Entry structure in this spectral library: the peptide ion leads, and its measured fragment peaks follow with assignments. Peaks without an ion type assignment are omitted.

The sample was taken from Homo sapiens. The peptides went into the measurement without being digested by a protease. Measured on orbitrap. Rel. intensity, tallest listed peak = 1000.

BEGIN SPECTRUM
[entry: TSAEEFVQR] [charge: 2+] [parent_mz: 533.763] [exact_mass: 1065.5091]
Peak      m/z       INTENSITY label
=======================================
1         74.061    219       a1
2         84.045    39        imm(E-H2O)
3         101.072   31        imm(Q)
4         102.056   43        imm(E)
5         120.081   128       imm(F)
6         159.076   91        int SA
7         161.092   532       a2
8         171.076   364       b2-H2O
9         173.093   104       int AE-CO
10        175.119   207       y1
11        189.087   352       b2
12        201.087   182       int AE
13        242.113   286       b3-H2O
14        259.093   25        int EE
15        260.124   46        b3
16        286.152   67        y2-NH3
17        288.121   48        int SAE
18        303.178   165       y2
19        330.130   48        int AEE
20        402.247   208       y3
21        549.315   534       y4
22        660.343   63        y5-H2O
23        678.357   759       y5
24        789.392   81        y6-H2O
25        790.375   59        y6-NH3
26        807.401   677       y6
27        878.438   1000      y7
28        965.468   218       y8
END SPECTRUM
Match confidence: confident, 99%

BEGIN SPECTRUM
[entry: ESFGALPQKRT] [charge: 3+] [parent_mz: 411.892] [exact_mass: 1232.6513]
Peak      m/z       INTENSITY label
=======================================
1         86.097    209       imm(L/I)
2         102.056   46        a1
3         120.081   608       imm(F)
4         177.103   11        int FG-CO
5         189.087   22        a2
6         199.072   52        b2-H2O
7         205.098   46        int FG
8         226.119   15        int PQ
9         242.150   25        int GAL
10        276.135   82        int FGA
11        346.141   16        b3-H2O
12        403.161   20        b4-H2O
13        404.261   38        y3
14        407.250   27        y7++
15        532.321   44        y4
16        612.348   21        y5-NH3
17        629.374   1000      y5
18        742.457   198       y6
19        870.516   591       y8
20        1017.588  167       y9
END SPECTRUM
Match confidence: confident, 99%

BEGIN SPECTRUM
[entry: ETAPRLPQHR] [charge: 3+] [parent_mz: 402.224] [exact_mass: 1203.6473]
Peak      m/z       INTENSITY label
=======================================
1         84.045    41        imm(E-H2O)
2         86.097    55        imm(L/I)
3         102.055   31        a1
4         110.072   30        imm(H)
5         112.088   10        imm(R-NH3)
6         145.098   18        int TA-CO
7         173.092   13        int TA
8         175.119   118       y1
9         203.102   15        a2
10        213.087   42        b2-H2O
11        254.162   43        int PR
12        269.147   34        y4++
13        312.177   59        y2
14        325.527   32        y8+++
15        396.221   33        precursor-H2O+++
16        423.210   16        y3-NH3
17        440.237   34        y3
18        479.275   35        y8-NH3++
19        537.286   156       y4
20        650.369   85        y5
21        729.417   26        int PRLPQH
22        789.450   25        y6-NH3
23        806.477   83        y6
24        886.499   184       y7-NH3
25        903.528   1000      y7
26        974.565   471       y8
27        1075.605  149       y9
END SPECTRUM
Match confidence: confident, 99%

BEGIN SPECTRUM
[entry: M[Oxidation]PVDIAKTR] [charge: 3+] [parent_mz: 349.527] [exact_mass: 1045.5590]
Peak      m/z       INTENSITY label
=======================================
1         74.060    262       imm(T)
2         84.081    258       imm(K-NH3)
3         86.097    823       imm(L/I)
4         88.040    141       imm(D)
5         112.087   128       imm(R-NH3)
6         175.120   619       y1
7         194.121   88        y3-NH3++
8         238.153   325       y4++
9         259.141   98        y2-NH3
10        276.167   769       y2
11        312.155   125       int PVD
12        395.193   542       b4-CH4SO
13        401.744   169       y7++
14        404.262   813       y3
15        475.300   717       y4
16        508.278   559       b5-CH4SO
17        579.318   222       b6-CH4SO
18        588.379   1000      y5
19        703.410   961       y6
20        802.474   110       y7
21        899.532   603       y8
END SPECTRUM
Match confidence: confident, 99%

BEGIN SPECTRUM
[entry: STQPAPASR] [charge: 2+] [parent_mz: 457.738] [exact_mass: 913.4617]
Peak      m/z       INTENSITY label
=======================================
1         70.065    81        imm(P)
2         74.061    15        imm(T)
3         84.045    79        imm(Q-NH3)
4         101.072   346       imm(Q)
5         141.102   14        int PA-CO
6         161.092   59        a2
7         169.097   23        int PA
8         171.077   205       b2-H2O
9         175.119   36        y1
10        189.088   52        b2
11        212.103   19        int TQ-H2O
12        230.114   15        int TQ
13        251.143   12        y5++
14        299.135   75        b3-H2O
15        333.188   16        y3
16        413.215   31        y4-NH3
17        430.242   234       y4
18        501.279   73        y5
19        580.320   16        y6-H2O
20        581.309   17        y6-NH3
21        598.331   1000      y6
22        709.361   55        y7-NH3
END SPECTRUM
Match confidence: confident, 99%